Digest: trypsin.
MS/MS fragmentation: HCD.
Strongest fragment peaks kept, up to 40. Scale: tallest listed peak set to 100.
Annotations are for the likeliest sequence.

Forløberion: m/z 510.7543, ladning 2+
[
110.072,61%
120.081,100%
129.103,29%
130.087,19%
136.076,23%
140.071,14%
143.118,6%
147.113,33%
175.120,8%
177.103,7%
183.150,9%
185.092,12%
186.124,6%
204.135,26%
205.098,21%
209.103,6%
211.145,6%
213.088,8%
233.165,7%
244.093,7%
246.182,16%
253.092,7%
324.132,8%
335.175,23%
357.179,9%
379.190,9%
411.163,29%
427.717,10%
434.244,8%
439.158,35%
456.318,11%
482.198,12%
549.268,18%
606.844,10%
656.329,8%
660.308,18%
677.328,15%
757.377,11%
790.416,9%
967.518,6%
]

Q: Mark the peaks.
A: 147.113 is y1, 204.135 is y2, 335.175 is y3, 434.244 is y4, 549.268 is y5, 677.328 is y6, 790.416 is y7, 129.103 is y1-H2O, 130.087 is y1-NH3, 186.124 is y2-H2O, 660.308 is y6-NH3, 213.088 is b2-H2O, 357.179 is internal LQD

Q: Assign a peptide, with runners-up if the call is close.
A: ETLQDVMGK
Match confidence: confident

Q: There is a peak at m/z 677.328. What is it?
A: Identity of m/z 677.328: y6 - the last 6 residues (QDVMGK), charge 1+.